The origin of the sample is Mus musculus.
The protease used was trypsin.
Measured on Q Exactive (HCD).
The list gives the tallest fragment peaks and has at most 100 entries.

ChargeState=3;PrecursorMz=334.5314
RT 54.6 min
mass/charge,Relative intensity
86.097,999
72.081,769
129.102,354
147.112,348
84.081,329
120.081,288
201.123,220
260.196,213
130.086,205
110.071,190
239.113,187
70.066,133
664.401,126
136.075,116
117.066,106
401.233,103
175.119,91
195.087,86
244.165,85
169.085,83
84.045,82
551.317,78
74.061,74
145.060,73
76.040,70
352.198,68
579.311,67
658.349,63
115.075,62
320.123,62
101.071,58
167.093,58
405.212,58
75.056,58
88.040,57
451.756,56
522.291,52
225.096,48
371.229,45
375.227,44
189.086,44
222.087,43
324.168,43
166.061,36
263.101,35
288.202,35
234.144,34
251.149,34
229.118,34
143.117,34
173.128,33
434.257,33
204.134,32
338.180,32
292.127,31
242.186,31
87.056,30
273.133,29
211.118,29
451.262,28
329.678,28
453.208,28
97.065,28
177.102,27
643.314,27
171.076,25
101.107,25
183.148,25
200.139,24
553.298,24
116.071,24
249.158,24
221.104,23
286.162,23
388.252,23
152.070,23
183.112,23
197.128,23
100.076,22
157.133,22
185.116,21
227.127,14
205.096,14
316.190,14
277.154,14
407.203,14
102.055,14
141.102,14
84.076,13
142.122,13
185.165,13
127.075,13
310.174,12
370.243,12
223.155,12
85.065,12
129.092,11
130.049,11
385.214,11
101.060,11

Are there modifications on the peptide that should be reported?
No modifications to list.

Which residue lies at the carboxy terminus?
Lysine, written K.

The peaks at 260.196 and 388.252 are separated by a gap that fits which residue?
Spacing 128.056 -> glutamine (Q), residue mass 128.059.

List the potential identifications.
VTHLYQLK (0.99)

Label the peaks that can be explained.
mz,ion
147.112,y1
74.061,y1^2+
260.196,y2
388.252,y3
551.317,y4
664.401,y5
401.233,y6^2+
451.756,y7^2+
201.123,b2
338.180,b3
451.262,b4
129.102,y1-18
130.086,y1-17
242.186,y2-18
370.243,y3-18
371.229,y3-17
183.112,b2-18
173.128,a2
211.118,TH-28 internal
221.104,TH-18 internal
223.155,HL-28 internal
239.113,TH internal
249.158,LY-28 internal
251.149,HL internal
277.154,LY internal
292.127,YQ internal
352.198,THL internal
405.212,LYQ internal
72.081,imm. V
84.045,imm. Q-17
84.081,imm. K-17
86.097,imm. L/I
101.071,imm. Q
101.107,imm. K
110.071,imm. H
136.075,imm. Y